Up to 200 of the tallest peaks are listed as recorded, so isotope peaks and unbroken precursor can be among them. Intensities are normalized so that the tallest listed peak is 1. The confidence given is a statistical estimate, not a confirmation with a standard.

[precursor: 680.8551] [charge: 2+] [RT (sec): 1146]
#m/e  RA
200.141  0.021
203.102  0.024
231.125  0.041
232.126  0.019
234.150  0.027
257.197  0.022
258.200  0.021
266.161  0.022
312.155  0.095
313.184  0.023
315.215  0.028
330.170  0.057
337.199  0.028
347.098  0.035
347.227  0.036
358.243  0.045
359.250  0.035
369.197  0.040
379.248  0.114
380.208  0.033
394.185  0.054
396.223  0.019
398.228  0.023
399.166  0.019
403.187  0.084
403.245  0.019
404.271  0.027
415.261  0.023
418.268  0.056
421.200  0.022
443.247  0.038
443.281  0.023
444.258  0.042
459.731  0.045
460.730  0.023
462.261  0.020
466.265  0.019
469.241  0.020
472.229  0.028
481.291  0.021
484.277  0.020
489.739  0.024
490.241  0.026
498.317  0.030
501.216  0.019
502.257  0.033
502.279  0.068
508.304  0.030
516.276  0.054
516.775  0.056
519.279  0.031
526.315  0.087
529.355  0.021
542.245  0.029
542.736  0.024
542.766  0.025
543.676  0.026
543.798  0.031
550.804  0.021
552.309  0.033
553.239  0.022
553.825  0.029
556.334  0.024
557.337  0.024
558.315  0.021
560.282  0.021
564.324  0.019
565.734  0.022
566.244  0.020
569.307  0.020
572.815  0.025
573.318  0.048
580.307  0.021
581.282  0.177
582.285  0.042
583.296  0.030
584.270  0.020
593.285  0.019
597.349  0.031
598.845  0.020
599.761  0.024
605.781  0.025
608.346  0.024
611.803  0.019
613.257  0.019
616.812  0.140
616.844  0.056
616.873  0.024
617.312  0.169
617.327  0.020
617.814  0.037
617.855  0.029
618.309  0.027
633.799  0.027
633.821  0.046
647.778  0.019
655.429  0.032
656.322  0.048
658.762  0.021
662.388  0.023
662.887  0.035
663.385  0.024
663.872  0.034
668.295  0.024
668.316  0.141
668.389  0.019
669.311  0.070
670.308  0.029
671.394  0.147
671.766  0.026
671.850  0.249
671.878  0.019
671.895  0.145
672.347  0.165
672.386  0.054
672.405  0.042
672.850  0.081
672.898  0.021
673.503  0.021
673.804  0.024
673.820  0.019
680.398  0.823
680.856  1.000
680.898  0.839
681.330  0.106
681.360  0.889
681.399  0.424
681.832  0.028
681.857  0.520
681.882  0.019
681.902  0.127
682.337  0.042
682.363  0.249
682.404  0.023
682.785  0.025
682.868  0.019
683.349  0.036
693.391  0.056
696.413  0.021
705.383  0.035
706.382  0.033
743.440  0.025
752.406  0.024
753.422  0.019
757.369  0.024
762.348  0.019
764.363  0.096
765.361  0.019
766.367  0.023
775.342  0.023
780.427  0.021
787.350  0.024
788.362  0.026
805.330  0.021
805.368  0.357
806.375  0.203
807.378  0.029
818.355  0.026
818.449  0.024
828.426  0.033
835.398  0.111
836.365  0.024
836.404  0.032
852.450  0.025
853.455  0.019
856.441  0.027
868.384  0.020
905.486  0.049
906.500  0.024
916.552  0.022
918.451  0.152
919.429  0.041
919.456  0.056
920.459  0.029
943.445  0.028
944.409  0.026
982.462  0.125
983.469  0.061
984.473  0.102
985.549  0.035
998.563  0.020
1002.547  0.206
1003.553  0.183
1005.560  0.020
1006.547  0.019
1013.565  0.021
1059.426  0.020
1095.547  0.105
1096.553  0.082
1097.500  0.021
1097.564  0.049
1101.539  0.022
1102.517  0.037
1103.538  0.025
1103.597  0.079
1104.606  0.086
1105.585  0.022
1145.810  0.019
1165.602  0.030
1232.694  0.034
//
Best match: ESLIIHSPDGHR
Conf.: 99%
Mods: none
Formula: C58H93N19O19
Calculated monoisotopic mass: 1359.6895 Da
Share of listed intensity explained: 36%
Bond coverage: 7 of 11
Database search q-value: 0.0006
Protein: VOC domain-containing protein (EDS130_LOCUS11624, A0A815S1R2)
Position in protein: 126-137
Neutral mass: 1359.696 Da
Order not fixed by the main ion series: E1-S2, P8-D9, G10-R12
Assignments: 312.16 b3-H2O; 330.17 b3; 369.20 y3; 394.19 y7-H2O++; 403.19 y7++; 443.25 b4; 459.73 y8++; 516.28 y9++; 516.78 y9++ isotope; 556.33 b5; 572.82 y10++; 581.28 y5; 582.29 y5 isotope; 668.32 y6; 671.85 precursor-H2O++; 672.35 precursor-H2O++ isotope; 672.85 precursor-H2O++ 2nd isotope; 680.86 precursor++; 681.36 precursor++ isotope; 681.86 precursor++ 2nd isotope; 693.39 b6; 780.43 b7; 787.35 y7-H2O; 805.37 y7; 806.38 y7 isotope; 807.38 y7 2nd isotope; 918.45 y8; 919.46 y8 isotope; 920.46 y8 2nd isotope

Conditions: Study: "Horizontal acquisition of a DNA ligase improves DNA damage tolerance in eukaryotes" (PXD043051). The sample comes from Adineta vaga. Sample details: material: whole animal soluble protein extract. Digest: trypsin. Instrument | timsTOF Pro.